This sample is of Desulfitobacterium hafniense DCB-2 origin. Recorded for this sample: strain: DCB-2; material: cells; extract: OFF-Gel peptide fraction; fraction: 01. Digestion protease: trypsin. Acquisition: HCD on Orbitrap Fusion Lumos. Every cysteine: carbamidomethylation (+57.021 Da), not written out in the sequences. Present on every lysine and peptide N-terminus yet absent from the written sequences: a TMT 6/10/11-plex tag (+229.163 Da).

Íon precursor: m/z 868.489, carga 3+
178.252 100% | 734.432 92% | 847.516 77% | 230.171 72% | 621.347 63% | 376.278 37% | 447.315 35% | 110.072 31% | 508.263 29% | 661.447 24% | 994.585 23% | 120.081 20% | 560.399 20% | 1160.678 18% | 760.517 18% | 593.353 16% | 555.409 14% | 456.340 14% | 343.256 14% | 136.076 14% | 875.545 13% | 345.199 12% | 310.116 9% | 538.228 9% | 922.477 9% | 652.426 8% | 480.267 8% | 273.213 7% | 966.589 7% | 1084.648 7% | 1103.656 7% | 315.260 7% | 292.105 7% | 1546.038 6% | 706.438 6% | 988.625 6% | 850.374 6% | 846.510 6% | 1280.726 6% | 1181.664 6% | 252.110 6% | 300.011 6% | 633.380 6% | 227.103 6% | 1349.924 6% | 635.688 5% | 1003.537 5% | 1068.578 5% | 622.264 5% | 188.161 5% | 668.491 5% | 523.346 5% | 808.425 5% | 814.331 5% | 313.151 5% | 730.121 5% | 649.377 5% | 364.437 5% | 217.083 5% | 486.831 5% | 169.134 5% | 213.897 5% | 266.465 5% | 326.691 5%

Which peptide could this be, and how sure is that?
DYIIIFPTNHGDLDVTIAK, 0.99

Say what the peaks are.
110.07 = imm. H, 120.08 = imm. F, 136.08 = imm. Y, 230.17 = tag ion, 252.11 = internal NH, 310.12 = internal HGD, 313.15 = internal PTN, 345.20 = b1, 376.28 = y1, 447.32 = y2, 480.27 = a2, 508.26 = b2, 560.40 = y3, 593.35 = a3, 621.35 = b3, 622.26 = internal PTNHGD, 649.38 = y10^2+, 661.45 = y4, 706.44 = a4, 734.43 = b4, 760.52 = y5, 808.43 = b12^2+, 847.52 = b5, 875.55 = y6, 922.48 = b14^2+, 966.59 = a6, 988.63 = y7, 994.59 = b6, 1103.66 = y8, 1160.68 = y9

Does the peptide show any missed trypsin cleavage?
Missed sites: 0.